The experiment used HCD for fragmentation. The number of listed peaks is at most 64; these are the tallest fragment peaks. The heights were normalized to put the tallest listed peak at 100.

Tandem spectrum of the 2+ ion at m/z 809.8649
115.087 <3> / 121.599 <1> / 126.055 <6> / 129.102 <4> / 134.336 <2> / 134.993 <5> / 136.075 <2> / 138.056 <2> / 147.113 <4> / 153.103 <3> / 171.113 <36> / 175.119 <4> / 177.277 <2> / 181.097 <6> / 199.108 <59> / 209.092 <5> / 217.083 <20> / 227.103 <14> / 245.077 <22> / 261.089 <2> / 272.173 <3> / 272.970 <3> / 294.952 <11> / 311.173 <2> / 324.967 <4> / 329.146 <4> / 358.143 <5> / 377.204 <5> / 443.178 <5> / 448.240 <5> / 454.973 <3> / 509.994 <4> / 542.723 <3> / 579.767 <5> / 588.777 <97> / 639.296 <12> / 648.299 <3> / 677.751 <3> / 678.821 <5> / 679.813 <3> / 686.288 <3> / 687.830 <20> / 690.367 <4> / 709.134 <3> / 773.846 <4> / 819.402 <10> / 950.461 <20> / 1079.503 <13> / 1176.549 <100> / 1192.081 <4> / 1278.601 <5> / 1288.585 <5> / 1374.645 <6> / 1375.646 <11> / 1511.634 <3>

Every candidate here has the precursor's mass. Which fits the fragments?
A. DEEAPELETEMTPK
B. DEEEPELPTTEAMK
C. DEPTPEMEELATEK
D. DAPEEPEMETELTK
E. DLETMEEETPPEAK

Choose C, DEPTPEMEELATEK. Matches among the b and y ions: 4 for A, 4 for B, 14 for C, 1 for D and 1 for E.

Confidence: firm, 99%
Identified fragments: 147.113 (y1) | 377.204 (y3) | 448.240 (y4) | 690.367 (y6) | 819.402 (y7) | 950.461 (y8) | 1079.503 (y9) | 1176.549 (y10) | 588.777 (y10++) | 639.296 (y11++) | 1374.645 (y12) | 687.830 (y12++) | 245.077 (b2) | 443.178 (b4) | 129.102 (y1-H2O) | 579.767 (y10-H2O++) | 678.821 (y12-H2O++) | 217.083 (a2) | 171.113 (PT-CO internal) | 181.097 (PT-H2O internal) | 199.108 (PT internal) | 209.092 (EP-H2O internal) | 227.103 (EP internal) | 261.089 (EM internal) | 358.143 (PEM internal)